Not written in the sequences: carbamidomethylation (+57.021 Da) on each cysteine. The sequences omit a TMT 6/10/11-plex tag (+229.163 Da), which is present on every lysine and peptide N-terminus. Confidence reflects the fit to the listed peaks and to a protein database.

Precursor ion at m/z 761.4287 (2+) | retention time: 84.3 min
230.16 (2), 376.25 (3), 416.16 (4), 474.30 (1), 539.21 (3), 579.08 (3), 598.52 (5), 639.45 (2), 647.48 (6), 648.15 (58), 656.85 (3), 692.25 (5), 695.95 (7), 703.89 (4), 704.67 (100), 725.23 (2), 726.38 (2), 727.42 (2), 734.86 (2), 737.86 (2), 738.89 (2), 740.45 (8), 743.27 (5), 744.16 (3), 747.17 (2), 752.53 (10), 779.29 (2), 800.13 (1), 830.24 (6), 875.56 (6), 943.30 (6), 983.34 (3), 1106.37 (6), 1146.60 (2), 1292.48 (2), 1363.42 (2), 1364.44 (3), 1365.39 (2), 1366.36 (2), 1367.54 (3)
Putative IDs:
1) WYLSGFYK - 0.99
Elemental formula: C71[13C]8H110N12[15N]2O16; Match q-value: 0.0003; Observed mass: 1520.843 Da
Assigned peaks: precursor-H2O++ at 752.53; y5+ at 830.24; y6+ at 943.30; y7+ at 1106.37; b3+ at 692.25; y4+ at 743.27; b1+ at 416.16; y2+ at 539.21; b2+ at 579.08; b6+ at 983.34; y1+ at 376.25; b4+ at 779.29; y4-NH3+ at 726.38; y4-H2O+ at 725.23

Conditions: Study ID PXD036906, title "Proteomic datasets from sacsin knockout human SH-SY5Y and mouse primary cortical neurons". Organism(s): Mus musculus. Proteins were proteolysed with trypsin. Peptide fragmentation: CID. Low-resolution MS/MS; allow 0.5 m/z on fragment masses.